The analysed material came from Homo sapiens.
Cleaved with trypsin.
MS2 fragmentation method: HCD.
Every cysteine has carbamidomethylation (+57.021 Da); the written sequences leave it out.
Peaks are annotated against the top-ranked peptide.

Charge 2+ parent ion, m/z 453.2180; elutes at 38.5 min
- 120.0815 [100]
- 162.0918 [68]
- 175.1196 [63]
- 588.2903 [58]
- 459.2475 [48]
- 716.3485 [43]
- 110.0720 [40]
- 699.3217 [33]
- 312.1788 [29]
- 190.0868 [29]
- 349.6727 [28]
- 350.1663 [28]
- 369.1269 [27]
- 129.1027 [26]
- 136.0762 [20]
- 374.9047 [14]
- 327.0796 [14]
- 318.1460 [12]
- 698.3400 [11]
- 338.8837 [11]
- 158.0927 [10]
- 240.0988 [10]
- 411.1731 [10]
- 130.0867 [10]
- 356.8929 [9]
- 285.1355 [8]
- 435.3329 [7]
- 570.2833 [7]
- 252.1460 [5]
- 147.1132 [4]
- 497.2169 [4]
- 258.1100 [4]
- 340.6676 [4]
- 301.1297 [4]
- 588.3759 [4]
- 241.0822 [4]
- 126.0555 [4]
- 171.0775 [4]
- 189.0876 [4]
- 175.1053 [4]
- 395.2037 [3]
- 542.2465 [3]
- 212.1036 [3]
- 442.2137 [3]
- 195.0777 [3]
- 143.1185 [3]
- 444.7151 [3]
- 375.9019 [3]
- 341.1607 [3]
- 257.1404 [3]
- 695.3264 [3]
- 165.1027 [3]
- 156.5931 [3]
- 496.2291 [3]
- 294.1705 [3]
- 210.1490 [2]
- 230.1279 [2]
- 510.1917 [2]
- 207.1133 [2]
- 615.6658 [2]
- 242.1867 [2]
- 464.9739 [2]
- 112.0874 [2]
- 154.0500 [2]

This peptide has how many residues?
The peptide has 6 residues.

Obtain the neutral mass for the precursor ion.
Neutral mass: 904.421 Da; formula: (m/z − 1.00728) × 2.

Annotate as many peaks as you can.
175.1196: y1 +R
312.1788: y2 +H
459.2475: y3 +F
588.2903: y4 +E
716.3485: y5 +Q
190.0868: b1 +(ac)-F
318.1460: b2 +Q
158.0927: y1-NH3
294.1705: y2-H2O
570.2833: y4-H2O
698.3400: y5-H2O
699.3217: y5-NH3
349.6727: y5-H2O++
350.1663: y5-NH3++
162.0918: a1
240.0988: int(QE-H2O)
257.1404: int(FH-CO)
258.1100: int(QE)
285.1355: int(FH)
110.0720: Imm-H
112.0874: Imm-R-NH3
120.0815: Imm-F

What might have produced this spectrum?
(ac)-FQEFHR
Assignment confidence: 0.99

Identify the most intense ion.
Peak m/z 120.0815 -> Imm-F: the immonium ion of phenylalanine.

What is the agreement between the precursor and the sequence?
m/z calculated: 453.2169. Resulting error: +2.5 ppm.

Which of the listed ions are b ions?
b1 and b2.